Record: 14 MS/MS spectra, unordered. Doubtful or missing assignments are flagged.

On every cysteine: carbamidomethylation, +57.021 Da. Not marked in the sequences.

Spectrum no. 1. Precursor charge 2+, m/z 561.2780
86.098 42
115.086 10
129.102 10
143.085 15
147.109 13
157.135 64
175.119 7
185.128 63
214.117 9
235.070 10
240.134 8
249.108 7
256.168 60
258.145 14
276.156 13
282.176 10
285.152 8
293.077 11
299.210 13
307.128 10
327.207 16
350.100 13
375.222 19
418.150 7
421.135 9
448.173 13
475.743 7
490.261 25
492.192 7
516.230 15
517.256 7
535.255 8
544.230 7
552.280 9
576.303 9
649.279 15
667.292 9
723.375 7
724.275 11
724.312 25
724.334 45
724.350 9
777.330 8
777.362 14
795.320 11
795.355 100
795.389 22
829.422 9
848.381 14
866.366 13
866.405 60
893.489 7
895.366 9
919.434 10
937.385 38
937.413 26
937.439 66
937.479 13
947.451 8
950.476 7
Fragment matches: none made
Sequence: unknown

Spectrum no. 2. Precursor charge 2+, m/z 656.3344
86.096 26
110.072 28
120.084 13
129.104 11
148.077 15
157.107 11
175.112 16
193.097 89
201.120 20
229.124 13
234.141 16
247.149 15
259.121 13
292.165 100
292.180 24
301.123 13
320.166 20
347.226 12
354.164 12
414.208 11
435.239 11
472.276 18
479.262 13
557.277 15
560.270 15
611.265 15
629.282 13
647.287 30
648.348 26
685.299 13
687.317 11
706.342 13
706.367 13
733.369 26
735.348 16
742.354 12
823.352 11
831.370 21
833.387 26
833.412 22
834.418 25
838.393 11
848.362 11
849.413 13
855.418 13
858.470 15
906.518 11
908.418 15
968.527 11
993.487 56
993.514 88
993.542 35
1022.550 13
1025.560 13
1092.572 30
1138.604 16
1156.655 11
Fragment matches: none made
Sequence: no confident match

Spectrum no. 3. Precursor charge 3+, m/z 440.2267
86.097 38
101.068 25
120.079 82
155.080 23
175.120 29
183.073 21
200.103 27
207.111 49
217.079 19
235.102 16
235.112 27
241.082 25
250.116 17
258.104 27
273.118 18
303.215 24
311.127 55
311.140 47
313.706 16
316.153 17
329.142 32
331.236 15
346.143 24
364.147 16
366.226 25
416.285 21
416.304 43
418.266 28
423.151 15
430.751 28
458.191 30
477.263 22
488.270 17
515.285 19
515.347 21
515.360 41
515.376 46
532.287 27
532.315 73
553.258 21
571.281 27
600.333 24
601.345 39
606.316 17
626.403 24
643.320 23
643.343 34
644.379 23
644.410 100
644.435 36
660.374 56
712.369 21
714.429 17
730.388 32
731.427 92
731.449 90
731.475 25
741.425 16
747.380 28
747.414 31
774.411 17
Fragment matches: none made
Sequence: not identified

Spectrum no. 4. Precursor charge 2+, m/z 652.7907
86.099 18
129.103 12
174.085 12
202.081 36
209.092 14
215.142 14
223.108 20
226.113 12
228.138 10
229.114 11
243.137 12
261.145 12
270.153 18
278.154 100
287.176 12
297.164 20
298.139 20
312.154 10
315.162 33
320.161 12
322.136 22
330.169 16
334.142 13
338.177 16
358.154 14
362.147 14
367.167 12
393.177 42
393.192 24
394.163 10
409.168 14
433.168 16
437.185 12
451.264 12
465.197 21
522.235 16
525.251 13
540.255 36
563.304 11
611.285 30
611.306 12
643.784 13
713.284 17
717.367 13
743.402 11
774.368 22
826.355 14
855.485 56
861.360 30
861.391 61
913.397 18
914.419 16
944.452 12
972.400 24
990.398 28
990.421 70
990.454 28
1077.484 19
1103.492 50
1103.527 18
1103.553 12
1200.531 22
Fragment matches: none made
Sequence: no reliable match

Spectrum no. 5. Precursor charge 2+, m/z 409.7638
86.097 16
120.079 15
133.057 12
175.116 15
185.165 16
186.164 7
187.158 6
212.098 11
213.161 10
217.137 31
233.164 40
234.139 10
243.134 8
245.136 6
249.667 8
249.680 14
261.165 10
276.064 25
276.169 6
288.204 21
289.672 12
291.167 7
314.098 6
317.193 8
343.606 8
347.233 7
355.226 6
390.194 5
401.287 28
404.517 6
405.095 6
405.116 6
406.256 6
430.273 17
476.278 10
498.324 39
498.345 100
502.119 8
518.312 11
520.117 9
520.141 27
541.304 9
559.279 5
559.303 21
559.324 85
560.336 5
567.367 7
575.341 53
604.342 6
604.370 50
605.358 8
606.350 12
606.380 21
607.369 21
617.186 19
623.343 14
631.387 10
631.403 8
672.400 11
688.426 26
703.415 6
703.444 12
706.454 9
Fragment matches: none made
Sequence: no reliable match

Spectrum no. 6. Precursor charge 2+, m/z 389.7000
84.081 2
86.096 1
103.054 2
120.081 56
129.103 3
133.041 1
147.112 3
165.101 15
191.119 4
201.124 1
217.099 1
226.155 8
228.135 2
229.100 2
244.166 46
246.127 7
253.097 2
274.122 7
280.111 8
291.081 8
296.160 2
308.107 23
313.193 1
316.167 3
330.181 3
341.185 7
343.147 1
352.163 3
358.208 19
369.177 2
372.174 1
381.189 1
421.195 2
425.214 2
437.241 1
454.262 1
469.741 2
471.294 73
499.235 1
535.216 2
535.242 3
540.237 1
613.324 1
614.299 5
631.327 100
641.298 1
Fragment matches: none made
Sequence: no confident match

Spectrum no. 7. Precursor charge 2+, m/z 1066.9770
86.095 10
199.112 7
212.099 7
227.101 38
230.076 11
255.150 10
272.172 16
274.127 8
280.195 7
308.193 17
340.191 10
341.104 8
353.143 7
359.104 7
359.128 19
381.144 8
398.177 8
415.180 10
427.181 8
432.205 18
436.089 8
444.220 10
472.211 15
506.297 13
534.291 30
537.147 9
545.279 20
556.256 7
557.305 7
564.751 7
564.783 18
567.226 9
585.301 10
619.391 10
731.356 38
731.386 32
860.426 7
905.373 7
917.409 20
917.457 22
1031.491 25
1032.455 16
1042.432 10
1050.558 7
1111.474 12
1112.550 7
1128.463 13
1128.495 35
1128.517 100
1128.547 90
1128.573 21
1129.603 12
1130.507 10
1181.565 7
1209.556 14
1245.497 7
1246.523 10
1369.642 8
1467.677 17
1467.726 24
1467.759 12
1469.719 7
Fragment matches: imm(L/I) = 86.10 | y2-NH3 = 255.15 | y2 = 272.17 | b2 = 274.13 | y3-NH3 = 415.18 | y3 = 432.21
Sequence: CLHCLYSCHWRKCPR (about even, 40%)

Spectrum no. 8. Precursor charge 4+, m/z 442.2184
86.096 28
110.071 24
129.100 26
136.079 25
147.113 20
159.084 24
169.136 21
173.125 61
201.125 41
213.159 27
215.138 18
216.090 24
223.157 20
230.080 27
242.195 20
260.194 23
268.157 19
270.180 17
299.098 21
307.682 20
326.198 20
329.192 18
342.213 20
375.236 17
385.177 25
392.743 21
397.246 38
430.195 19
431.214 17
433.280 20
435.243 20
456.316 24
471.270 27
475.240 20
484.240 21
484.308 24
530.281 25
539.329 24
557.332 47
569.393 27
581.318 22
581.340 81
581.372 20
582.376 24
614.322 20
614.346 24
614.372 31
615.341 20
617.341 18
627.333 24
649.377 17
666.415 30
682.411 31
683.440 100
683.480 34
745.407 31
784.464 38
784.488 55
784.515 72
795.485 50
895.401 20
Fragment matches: none made
Sequence: none found

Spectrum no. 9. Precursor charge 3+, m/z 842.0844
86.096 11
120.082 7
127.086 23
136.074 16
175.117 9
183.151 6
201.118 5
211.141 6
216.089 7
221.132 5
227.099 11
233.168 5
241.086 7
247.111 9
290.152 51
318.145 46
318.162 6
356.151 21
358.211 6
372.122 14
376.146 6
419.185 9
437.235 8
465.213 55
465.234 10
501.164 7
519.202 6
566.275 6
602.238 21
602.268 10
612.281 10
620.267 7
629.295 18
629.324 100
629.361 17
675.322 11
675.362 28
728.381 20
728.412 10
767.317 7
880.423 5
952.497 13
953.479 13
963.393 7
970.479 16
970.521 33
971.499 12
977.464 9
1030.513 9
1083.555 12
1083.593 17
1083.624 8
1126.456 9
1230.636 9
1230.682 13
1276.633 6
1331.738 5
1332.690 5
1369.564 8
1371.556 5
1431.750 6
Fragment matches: none made
Sequence: no reliable match

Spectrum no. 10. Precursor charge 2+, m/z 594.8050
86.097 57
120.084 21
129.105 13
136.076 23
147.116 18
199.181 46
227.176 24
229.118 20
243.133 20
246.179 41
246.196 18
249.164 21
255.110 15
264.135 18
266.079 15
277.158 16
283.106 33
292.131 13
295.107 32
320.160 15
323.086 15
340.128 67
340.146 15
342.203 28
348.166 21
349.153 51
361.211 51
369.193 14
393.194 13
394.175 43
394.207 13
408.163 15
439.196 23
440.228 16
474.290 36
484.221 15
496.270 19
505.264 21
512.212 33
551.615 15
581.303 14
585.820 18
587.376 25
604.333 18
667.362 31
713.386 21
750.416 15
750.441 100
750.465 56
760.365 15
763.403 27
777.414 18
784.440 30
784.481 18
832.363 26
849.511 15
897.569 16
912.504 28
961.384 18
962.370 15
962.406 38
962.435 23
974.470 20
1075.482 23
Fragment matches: imm(L/I) = 86.10 | y1 = 147.12 | b2 = 229.12 | y2 = 246.18 | b3 = 342.20 | y3 = 361.21 | b6 = 713.39
Sequence: LDIKNEDDVK (about even, 40%) or LIDELENSQK (less likely, 10%)

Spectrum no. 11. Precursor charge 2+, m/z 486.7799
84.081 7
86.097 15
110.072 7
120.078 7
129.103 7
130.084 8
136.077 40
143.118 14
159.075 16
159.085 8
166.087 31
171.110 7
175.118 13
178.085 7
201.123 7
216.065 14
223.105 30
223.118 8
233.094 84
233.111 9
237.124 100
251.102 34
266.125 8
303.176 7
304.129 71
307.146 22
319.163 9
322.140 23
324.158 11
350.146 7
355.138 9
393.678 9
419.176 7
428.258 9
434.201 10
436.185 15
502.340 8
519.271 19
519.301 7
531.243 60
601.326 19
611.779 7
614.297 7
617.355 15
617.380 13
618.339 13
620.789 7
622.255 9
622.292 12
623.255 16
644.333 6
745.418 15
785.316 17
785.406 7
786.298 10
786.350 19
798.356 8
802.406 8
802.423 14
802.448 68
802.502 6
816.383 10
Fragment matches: imm(L/I) = 86.10 | a2 = 143.12 | b2 = 171.11 | y1 = 175.12 | y4 = 502.34 | y5 = 617.36 | y6 = 745.42 | y7-NH3 = 785.41 | y7 = 802.45
Sequence: AVGQDTLLR (highly likely, 85%)
Molecular formula: C41H73N13O14
Share of listed intensity explained: 15%
Source protein: ATPase WRNIP1 (WRNIP1, Q96S55)
Taxon: Homo sapiens
Order not shown by the fragments: A1-V2, T6-L8

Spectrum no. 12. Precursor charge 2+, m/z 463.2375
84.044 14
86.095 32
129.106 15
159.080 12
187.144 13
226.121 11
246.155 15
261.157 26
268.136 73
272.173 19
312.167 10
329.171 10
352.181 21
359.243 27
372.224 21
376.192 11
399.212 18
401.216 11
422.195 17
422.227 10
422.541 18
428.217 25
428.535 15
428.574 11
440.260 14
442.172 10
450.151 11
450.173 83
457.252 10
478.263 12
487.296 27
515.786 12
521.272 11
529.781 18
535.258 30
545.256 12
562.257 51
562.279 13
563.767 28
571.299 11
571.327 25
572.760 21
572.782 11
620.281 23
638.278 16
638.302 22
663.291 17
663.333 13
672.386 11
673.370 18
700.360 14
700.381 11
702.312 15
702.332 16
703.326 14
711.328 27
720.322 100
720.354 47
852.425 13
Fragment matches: imm(E-H2O) = 84.04 | imm(L/I) = 86.10 | b3 = 226.12 | y2 = 272.17 | y7(2+) = 399.21 | y3 = 401.22 | y5 = 571.33 | y6 = 700.36
Sequence: AGPEGIEPR (more likely than not, 80%)

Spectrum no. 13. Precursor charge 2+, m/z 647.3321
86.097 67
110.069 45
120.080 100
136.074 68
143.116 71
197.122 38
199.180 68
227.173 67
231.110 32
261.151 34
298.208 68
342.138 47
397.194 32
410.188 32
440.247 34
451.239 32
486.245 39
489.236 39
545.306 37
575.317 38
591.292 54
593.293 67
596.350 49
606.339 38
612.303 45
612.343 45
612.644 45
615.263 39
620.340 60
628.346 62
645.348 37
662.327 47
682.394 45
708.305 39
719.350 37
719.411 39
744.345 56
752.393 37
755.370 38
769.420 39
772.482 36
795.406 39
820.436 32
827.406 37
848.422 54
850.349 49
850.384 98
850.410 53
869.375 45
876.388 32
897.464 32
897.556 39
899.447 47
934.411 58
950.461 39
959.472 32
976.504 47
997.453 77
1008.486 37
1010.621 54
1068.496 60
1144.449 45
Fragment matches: none made
Sequence: no peptide assigned

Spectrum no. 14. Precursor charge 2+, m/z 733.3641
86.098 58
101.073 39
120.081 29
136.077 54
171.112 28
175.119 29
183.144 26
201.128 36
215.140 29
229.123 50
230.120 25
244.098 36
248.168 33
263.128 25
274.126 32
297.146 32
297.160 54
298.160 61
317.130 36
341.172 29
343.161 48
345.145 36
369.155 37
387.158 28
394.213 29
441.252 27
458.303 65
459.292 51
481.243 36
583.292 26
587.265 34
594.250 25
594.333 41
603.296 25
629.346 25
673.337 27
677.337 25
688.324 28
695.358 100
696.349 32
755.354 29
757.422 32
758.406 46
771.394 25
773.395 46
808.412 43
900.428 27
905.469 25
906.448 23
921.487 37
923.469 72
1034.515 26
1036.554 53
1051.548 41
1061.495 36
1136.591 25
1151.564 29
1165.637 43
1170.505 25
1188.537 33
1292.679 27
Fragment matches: none made
Sequence: no peptide assigned

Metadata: The analysed material came from Homo sapiens. Cleavage enzyme: trypsin. Measured on TripleTOF 5600.